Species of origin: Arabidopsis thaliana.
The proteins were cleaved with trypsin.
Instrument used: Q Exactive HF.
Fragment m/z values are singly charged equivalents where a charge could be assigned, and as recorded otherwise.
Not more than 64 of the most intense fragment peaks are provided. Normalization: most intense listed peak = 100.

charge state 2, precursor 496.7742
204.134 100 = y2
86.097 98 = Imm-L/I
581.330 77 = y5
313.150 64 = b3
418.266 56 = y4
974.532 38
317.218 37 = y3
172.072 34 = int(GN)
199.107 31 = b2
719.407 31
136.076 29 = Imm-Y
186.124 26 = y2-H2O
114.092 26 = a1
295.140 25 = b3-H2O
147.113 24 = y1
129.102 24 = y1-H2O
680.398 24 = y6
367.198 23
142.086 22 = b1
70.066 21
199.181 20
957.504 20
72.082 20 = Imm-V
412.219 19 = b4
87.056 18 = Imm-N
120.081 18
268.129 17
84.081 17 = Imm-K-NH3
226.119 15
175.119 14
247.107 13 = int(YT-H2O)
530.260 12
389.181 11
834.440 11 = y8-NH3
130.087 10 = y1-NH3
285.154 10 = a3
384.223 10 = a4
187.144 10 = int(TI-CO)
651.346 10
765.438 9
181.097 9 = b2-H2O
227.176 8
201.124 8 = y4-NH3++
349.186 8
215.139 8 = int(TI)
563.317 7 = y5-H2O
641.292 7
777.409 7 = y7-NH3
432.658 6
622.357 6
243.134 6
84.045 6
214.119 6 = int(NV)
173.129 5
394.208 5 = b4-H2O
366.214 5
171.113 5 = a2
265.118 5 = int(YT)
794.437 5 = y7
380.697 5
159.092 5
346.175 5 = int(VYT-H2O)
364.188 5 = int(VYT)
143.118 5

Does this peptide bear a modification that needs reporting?
Yes, the peptide carries formylation on the N-terminus.

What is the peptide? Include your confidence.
{"(fo)-LGNVYTIGK": 0.90}

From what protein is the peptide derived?
Small ribosomal subunit protein eS4z (RPS4A, Q93VH9), residues 222 to 230; number of other genes with the same peptide: 8.

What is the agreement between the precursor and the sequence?
0.0 ppm, based on a calculated m/z of 496.7742.

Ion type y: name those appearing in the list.
y1, y2, y3, y4, y5, y6 and y7.